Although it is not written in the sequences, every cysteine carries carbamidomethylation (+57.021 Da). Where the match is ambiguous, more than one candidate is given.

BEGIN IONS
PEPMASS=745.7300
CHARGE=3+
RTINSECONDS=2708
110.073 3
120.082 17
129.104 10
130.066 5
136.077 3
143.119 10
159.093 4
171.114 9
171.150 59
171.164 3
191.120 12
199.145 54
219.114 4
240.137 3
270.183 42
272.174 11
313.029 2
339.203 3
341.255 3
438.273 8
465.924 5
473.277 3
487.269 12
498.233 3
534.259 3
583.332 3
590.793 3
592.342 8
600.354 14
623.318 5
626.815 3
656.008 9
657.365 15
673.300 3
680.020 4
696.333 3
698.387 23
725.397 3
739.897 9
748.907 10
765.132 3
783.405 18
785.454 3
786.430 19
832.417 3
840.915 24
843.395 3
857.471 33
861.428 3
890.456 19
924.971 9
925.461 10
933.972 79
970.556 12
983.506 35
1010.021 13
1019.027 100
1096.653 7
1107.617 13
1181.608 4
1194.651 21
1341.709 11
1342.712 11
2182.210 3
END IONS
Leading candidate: VVAVSVDSHFSHLAWINTPR
Conf.: secure, 99%
PTMs: none; Cleavages seen: 16 of 19; Observed mass: 2234.168 Da
Annotated peaks:
1019.027: y18++
933.972: y16++
171.150: a2+
199.145: b2+
270.183: b3+
983.506: y17++
857.471: y7+
840.915: y14++
1194.651: y10+
786.430: y6+
890.456: y15++
783.405: y13++
120.082: immonium F
600.354: y5+
1010.021: y18-H2O++
1107.617: y9+
970.556: y8+
487.269: y4+
272.174: y2+
1342.712: y11+ iso1
1341.709: y11+
143.119: internal-VA-CO
925.461: y16-NH3++
656.008: y17+++
739.897: y12++
924.971: y16-H2O++
171.114: internal-VA
438.273: b5-H2O+
159.093: immonium W
110.073: immonium H
832.417: y14-NH3++
583.332: y5-NH3+

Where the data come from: The sample derives from Homo sapiens. Peptides were fragmented with HCD.